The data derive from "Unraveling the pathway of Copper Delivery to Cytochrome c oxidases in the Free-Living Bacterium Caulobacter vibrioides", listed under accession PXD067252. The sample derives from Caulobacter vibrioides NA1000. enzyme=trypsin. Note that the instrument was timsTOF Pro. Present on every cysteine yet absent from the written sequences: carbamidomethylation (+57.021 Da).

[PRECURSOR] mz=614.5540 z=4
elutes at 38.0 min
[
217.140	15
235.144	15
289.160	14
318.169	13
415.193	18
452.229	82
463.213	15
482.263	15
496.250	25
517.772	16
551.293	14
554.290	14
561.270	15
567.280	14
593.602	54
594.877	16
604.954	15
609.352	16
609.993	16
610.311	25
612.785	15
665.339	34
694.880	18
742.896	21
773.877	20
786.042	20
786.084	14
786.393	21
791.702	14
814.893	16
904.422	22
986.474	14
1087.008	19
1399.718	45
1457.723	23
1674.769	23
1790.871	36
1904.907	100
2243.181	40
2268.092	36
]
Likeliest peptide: VALMADKLDHHPEWFNVYNR
Match probability: 0.90
Modified residues: none
Formula: C112H163N31O30S
Mass error: -1.4 ppm
Matched intensity: 38%
Organism: Caulobacter vibrioides
Neutral mass: 2454.187 Da
Peak annotations: 289.160 = y2 | 452.229 = y3 | 551.293 = y4 | 665.339 = y5 | 612.785 = y9++ | 786.042 = y19+++ | 1457.723 = b13 | 1790.871 = b15 | 1904.907 = b16 | 2268.092 = y18-NH3